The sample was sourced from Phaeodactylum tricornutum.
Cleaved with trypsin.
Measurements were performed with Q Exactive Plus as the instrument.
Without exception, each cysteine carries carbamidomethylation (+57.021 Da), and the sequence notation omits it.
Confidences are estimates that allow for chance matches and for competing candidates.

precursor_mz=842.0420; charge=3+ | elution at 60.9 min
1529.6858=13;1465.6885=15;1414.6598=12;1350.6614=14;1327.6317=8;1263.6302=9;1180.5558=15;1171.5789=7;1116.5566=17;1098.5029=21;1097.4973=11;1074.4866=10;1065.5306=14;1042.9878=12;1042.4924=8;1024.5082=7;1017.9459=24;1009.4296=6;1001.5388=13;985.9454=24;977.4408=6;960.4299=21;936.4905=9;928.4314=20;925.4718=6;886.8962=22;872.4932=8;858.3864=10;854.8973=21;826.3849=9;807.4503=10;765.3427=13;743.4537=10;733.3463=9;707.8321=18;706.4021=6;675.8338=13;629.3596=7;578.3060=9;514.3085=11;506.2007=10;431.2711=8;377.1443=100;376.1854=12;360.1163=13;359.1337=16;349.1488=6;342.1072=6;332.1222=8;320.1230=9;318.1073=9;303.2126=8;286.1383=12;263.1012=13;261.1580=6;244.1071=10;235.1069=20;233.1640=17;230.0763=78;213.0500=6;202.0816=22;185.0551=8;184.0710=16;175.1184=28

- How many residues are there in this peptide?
  20 residues.

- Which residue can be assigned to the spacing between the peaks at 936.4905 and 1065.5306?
  The residue matching the gap of 129.0401 is glutamate (E), residue mass 129.0426.

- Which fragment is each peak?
  175.1184 (y1), 202.0816 (a2), 213.0500 (b2-NH3), 230.0763 (b2), 233.1640 (int(FI-CO)), 235.1069 (int(SF)), 244.1071 (int(GW)), 261.1580 (int(FI)), 263.1012 (int(DF)), 303.2126 (y2), 320.1230 (int(DFG)), 349.1488 (a3), 359.1337 (b3-H2O), 360.1163 (b3-NH3), 376.1854 (int(DFI)), 377.1443 (b3), 431.2711 (y3), 506.2007 (int(DFGW)), 514.3085 (y4-CH4SO), 578.3060 (y4), 675.8338 (y11-CH4SO^2+), 706.4021 (y5), 707.8321 (y11^2+), 733.3463 (y12-CH4SO^2+), 743.4537 (y6-CH4SO), 765.3427 (y12^2+), 807.4503 (y6), 826.3849 (y13-CH4SO^2+), 854.8973 (y14-CH4SO^2+), 858.3864 (y13^2+), 872.4932 (y7-CH4SO), 886.8962 (y14^2+), 928.4314 (y15-CH4SO^2+), 936.4905 (y7), 960.4299 (y15^2+), 985.9454 (y16-CH4SO^2+), 1001.5388 (y8-CH4SO), 1009.4296 (y16-NH3^2+), 1017.9459 (y16^2+), 1042.4924 (y17-CH4SO^2+), 1042.9878 (y17-CH4SO^2+ isotope), 1065.5306 (y8), 1074.4866 (y17^2+), 1116.5566 (y9-CH4SO), 1180.5558 (y9), 1263.6302 (y10-CH4SO), 1327.6317 (y10), 1350.6614 (y11-CH4SO), 1414.6598 (y11), 1465.6885 (y12-CH4SO), 1529.6858 (y12)

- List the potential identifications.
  {"NDFIDFGWDSFDEETKM(ox)QKR": "confident"}

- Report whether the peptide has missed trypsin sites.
  2 found, after K16 and K19.

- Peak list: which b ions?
  b2 and b3.

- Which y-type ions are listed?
  y1, y2, y3, y4, y5, y6, y7, y8, y9, y10, y11, y12, y13, y14, y15, y16 and y17.

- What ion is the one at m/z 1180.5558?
  It is y9 at m/z 1180.5558: the last 9 residues (DEETKMQKR), charge 1+.